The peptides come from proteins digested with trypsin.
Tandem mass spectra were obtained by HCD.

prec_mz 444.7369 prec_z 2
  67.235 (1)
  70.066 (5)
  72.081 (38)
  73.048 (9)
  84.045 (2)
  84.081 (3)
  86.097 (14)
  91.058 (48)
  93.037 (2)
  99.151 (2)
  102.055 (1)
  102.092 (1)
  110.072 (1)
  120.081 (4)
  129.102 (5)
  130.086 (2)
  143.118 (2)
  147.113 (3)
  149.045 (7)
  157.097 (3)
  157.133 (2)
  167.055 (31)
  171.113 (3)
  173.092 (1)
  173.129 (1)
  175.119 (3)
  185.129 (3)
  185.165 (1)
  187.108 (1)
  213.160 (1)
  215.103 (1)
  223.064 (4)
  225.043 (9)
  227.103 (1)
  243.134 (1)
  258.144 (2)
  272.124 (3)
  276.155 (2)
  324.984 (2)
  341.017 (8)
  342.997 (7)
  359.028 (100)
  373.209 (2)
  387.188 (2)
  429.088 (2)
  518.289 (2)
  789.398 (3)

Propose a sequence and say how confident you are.
1. VGDVIEEK, 0.99

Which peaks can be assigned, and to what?
immonium V (72.081), immonium E-H2O (84.045), immonium K-NH3 (84.081), immonium L/I (86.097), immonium E (102.055), a2 (129.102), y1-NH3 (130.086), y1 (147.113), b2 (157.097), y2-H2O (258.144), b3 (272.124), y2 (276.155), y3-H2O (387.188), y7 (789.398)

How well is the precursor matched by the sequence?
The calculated value is m/z 444.7373, and the resulting error is -0.9 ppm.

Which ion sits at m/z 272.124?
At m/z 272.124 the ion is b3, which denotes the first 3 residues (VGD), charge 1+.

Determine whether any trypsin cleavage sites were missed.
No.

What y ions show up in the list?
y1, y2 and y7.